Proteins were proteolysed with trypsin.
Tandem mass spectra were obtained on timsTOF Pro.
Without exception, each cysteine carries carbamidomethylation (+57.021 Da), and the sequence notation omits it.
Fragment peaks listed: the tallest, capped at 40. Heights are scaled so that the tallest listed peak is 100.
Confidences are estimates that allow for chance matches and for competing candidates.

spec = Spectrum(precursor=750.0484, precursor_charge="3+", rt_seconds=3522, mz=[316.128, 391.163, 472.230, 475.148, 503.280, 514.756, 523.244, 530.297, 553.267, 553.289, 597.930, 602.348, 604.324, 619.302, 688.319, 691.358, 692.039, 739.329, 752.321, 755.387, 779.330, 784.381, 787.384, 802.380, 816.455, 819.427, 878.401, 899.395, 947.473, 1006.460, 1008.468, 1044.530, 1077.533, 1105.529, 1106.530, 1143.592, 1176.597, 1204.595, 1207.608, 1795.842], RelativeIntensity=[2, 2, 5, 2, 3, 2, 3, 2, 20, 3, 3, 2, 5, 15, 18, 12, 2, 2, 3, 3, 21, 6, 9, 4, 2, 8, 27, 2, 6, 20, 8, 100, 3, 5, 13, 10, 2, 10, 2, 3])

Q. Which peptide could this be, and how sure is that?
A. RSPMFCVQVVPQQSTLENK (confidence 0.99)

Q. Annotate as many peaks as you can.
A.
ion	m/z
y4	503.280
y5	604.324
y6	691.358
y7	819.427
y8	947.473
y9	1044.530
y10	1143.592
b4	472.230
b5	619.302
b6	779.330
b7	878.401
b8	1006.460
b9	1105.529
b9 2+	553.267
b10	1204.595
y7-NH3	802.380
a9	1077.533
a10	1176.597

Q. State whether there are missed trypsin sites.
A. Yes, 1: after R1.

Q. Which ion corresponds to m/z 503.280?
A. At m/z 503.280 the ion is y4, which denotes the last 4 residues (LENK), charge 1+.

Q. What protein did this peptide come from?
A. Secreted protein (LOC123726114, A0ABM3CPU3, Salmo salar), residues 158 to 176.

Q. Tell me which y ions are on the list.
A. y4, y5, y6, y7, y8, y9 and y10.